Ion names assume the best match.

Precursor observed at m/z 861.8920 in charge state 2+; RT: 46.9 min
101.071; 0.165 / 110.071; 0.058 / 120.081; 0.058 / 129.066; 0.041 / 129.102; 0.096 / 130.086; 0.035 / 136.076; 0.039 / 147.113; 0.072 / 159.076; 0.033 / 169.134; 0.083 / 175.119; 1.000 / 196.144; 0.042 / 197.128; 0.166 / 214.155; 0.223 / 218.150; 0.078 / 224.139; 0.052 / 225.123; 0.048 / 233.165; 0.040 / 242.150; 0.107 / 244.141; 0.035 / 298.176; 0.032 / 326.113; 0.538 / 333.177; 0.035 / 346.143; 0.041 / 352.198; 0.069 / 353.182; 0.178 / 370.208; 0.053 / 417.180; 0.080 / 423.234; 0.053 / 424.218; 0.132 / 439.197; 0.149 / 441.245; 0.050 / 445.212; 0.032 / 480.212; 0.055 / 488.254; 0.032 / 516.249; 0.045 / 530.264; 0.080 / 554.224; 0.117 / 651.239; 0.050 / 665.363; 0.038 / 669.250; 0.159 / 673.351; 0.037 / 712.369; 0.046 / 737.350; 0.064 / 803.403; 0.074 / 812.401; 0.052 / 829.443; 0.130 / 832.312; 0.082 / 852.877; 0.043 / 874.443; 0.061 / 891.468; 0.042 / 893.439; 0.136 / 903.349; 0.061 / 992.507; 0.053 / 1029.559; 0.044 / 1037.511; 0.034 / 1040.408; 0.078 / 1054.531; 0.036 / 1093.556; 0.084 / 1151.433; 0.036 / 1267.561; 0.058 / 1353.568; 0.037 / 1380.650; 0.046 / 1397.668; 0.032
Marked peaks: 101.071: a1, 110.071: imm. H, 136.076: imm. Y, 175.119: y1, 214.155: a2, 224.139: b2-H2O, 225.123: b2-NH3, 242.150: b2, 326.113: y2, 352.198: b3-H2O, 353.182: b3-NH3, 370.208: b3, 423.234: b4-H2O, 424.218: b4-NH3, 439.197: y3, 441.245: b4, 554.224: y4, 651.239: y5-H2O, 665.363: b6-H2O, 669.250: y5, 803.403: b7-NH3, 832.312: y6, 874.443: b8-NH3, 891.468: b8, 903.349: y7, 1037.511: b9-NH3, 1040.408: y8, 1054.531: b9, 1151.433: y9-H2O, 1267.561: b11-NH3, 1353.568: y11, 1380.650: b12-NH3, 1397.668: b12
Peptide call: QIQALEHAYDDLC[Trioxidation]R, probability 0.90
Modified residues: trioxidation on C13 | Backbone bonds with an ion: 11 of 13 | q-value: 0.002 | Species: Mus musculus | Residues whose order the peaks leave open: Q1-I2, L5-E6

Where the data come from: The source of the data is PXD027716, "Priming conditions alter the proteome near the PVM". The sample analysed here came from Mus musculus. Sample conditions: strain: T. gondii ME49 expressing GFP and luciferase; material: bone marrow-derived dendritic cells; treatment: Toxoplasma gondii infection; time: 2 h post-infection. The digesting enzyme was trypsin. Instrument used: Q Exactive HF. Fragmentation used: HCD.